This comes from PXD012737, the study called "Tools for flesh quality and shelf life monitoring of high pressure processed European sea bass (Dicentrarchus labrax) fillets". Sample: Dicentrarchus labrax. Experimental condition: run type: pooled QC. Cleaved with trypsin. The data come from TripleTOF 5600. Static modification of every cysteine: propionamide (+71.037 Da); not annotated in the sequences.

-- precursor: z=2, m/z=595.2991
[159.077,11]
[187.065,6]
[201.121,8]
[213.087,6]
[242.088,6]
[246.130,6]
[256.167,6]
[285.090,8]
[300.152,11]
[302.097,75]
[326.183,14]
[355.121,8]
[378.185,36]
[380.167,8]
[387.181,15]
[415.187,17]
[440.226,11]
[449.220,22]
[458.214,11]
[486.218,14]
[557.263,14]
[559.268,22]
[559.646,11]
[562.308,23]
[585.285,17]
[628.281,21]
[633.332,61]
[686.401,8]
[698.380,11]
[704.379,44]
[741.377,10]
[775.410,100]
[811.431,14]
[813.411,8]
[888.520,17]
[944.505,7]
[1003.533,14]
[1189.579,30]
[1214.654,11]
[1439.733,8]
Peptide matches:
1. DADIAAALAGCK (0.99)
Modifications: only the fixed ones
Formula: C49H84N14O18S
Monoisotopic mass: 1188.5809 Da
Mass error: +2.3 ppm
Intensity explained: 62%
From protein: Parvalbumin (LOC127356073, A0A8C4DZQ1)
Organism: Dicentrarchus labrax
Measured neutral mass: 1188.584 Da
Annotated peaks: 775.410 is y8, 302.097 is b3, 633.332 is y6, 704.379 is y7, 378.185 is y3, 562.308 is y5, 449.220 is y4, 628.281 is b7, 415.187 is b4, 486.218 is b5, 557.263 is b6, 1003.533 is y10, 159.077 is a2, 741.377 is b8, 256.167 is int IAA